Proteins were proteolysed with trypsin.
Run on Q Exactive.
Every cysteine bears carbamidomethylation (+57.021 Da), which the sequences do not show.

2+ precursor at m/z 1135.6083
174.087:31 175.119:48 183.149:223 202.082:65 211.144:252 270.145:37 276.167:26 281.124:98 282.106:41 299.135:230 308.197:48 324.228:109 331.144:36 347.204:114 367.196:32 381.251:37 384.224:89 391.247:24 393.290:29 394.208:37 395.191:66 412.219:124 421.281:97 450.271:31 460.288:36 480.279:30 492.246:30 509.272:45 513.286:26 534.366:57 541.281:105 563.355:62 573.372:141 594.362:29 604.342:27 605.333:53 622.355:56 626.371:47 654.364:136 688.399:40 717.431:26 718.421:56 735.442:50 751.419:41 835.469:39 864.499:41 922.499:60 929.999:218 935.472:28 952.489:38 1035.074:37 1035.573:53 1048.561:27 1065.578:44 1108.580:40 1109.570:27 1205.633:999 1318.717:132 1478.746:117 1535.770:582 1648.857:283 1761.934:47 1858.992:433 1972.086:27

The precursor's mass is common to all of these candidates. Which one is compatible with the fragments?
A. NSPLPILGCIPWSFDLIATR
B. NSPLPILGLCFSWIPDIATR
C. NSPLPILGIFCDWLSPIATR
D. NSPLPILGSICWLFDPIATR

NSPLPILGCIPWSFDLIATR (A). Match counts for b and y ions: 27 for A, 20 for B, 18 for C and 18 for D.

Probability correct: 0.99
Ions assigned:
| m/z | ion |
|---|---|
| 174.087 | a2 |
| 175.119 | y1 |
| 183.149 | internal PL-CO |
| 202.082 | b2 |
| 211.144 | internal PL |
| 276.167 | y2 |
| 281.124 | b3-H2O |
| 282.106 | b3-NH3 |
| 299.135 | b3 |
| 308.197 | internal PLP |
| 324.228 | internal LPI |
| 331.144 | internal LGC |
| 347.204 | y3 |
| 381.251 | internal PILG |
| 384.224 | a4 |
| 394.208 | b4-H2O |
| 395.191 | b4-NH3 |
| 412.219 | b4 |
| 421.281 | internal PLPI |
| 460.288 | y4 |
| 492.246 | b5-NH3 |
| 509.272 | b5 |
| 534.366 | internal PLPIL |
| 541.281 | internal PILGC |
| 573.372 | y5 |
| 594.362 | a6 |
| 604.342 | b6-H2O |
| 605.333 | b6-NH3 |
| 622.355 | b6 |
| 654.364 | internal PILGCI |
| 688.399 | y6 |
| 717.431 | b7-H2O |
| 718.421 | b7-NH3 |
| 735.442 | b7 |
| 835.469 | y7 |
| 922.499 | y8 |
| 929.999 | y16(2+) |
| 935.472 | b9-NH3 |
| 952.489 | b9 |
| 1035.074 | y18(2+) |
| 1035.573 | y18(2+) 13C |
| 1065.578 | b10 |
| 1108.580 | y9 |
| 1109.570 | y9 13C |
| 1205.633 | y10 |
| 1318.717 | y11 |
| 1478.746 | y12 |
| 1535.770 | y13 |
| 1648.857 | y14 |
| 1761.934 | y15 |
| 1858.992 | y16 |
| 1972.086 | y17 |